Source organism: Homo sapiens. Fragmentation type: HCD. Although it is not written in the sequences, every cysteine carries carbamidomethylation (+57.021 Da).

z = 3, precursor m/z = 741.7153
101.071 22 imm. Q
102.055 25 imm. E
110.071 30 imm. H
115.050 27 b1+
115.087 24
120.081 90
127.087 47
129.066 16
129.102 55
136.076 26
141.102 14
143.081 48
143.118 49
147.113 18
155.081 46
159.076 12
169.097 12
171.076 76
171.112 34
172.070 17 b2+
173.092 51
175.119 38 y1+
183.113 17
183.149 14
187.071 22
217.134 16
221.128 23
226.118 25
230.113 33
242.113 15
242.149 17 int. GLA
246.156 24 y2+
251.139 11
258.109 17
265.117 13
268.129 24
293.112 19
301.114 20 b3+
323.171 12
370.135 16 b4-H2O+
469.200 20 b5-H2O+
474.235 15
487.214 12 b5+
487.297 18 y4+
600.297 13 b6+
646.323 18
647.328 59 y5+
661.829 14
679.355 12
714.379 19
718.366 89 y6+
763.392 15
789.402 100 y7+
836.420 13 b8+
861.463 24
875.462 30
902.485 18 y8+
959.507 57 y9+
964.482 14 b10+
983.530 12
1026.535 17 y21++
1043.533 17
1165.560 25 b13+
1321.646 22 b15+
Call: [Carbamyl]-AGESVLVHGASGGVGLAACQIAR
Confidence: 0.99
Elemental formula: C92H155N31O31S
Monoisotopic mass: 2222.1226 Da
Precursor error: +0.7 ppm
Explained intensity: 40%
Bond coverage: 16 of 22
Source protein: Quinone oxidoreductase (CRYZ, Q08257)
Taxon: Homo sapiens
Precursor neutral mass: 2222.124 Da
Stretches of unproven order: S4-V5, V7-H8, G9-A10, S11-G13, Q20-I21